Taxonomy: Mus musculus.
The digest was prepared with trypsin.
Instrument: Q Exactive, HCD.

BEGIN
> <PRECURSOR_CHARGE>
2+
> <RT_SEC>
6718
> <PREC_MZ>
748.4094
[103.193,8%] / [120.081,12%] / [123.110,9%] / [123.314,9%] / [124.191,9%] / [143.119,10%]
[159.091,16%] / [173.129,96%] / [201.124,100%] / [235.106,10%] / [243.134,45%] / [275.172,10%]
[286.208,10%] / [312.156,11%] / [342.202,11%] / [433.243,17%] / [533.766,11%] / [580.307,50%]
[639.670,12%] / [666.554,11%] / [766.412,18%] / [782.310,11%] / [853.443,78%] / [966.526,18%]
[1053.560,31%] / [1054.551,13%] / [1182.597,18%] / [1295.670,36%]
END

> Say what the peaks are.
ion	m/z
y3 +AGK	275.172
y5 +GT	433.243
y6 +F	580.307
y8 +SV	766.412
y9 +S	853.443
y10 +I	966.526
y11 +S	1053.560
y12 +E	1182.597
b2 +TV	201.124
a2	173.129
int(LE)	243.134
int(VLE)	342.202
F immonium	120.081

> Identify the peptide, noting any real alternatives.
TVLESISSVFGTAGK - confident, 99%